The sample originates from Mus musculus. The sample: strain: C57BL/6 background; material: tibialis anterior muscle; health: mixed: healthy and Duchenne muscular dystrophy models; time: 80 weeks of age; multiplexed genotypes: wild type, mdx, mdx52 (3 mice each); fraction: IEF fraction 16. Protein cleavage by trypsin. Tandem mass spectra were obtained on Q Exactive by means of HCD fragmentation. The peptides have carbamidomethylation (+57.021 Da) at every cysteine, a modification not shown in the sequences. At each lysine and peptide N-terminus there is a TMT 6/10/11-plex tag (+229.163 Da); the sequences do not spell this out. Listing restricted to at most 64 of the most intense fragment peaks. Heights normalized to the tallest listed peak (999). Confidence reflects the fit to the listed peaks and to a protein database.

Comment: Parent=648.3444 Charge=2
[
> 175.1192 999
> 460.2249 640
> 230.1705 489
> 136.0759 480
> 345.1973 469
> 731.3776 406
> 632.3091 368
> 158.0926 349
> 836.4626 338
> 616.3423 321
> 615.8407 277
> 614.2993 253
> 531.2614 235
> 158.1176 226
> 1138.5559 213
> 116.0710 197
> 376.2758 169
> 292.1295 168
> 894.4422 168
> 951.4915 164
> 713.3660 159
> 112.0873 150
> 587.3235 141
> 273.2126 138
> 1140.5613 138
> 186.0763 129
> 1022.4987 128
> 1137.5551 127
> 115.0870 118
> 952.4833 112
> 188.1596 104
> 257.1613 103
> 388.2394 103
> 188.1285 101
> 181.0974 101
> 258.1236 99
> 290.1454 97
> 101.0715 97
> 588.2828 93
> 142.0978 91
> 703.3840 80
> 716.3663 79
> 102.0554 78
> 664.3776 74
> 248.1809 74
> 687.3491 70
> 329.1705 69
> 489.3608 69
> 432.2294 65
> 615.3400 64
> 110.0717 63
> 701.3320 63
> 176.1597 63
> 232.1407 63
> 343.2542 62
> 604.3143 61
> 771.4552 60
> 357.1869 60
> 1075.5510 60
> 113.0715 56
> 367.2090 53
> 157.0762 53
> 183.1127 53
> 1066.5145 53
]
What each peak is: 101.0715 is imm Q; 112.0873 is imm R-NH3; 136.0759 is imm Y; 158.0926 is y1-NH3; 175.1192 is y1; 230.1705 is whole tag; 257.1613 is y2-NH3; 292.1295 is YQ internal; 345.1973 is b1; 432.2294 is a2; 460.2249 is b2; 531.2614 is b3; 604.3143 is a4; 614.2993 is b4-H2O; 632.3091 is b4; 664.3776 is y5; 703.3840 is a5; 713.3660 is b5-H2O; 731.3776 is b5; 836.4626 is y7; 894.4422 is b6; 951.4915 is y8; 1022.4987 is b7
Rank 1: DDATVYQVR
Probability correct: 99%
Could also be: none in contention
Modifications: only the fixed ones
Formula: C53[13C]4H91N14[15N]O19
Precursor mass error: +1.7 ppm
Intensity explained: 60%
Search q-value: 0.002
From protein: Titin (Ttn, A2ASS6)
Protein's organism: Mus musculus
Observed mass: 1294.674 Da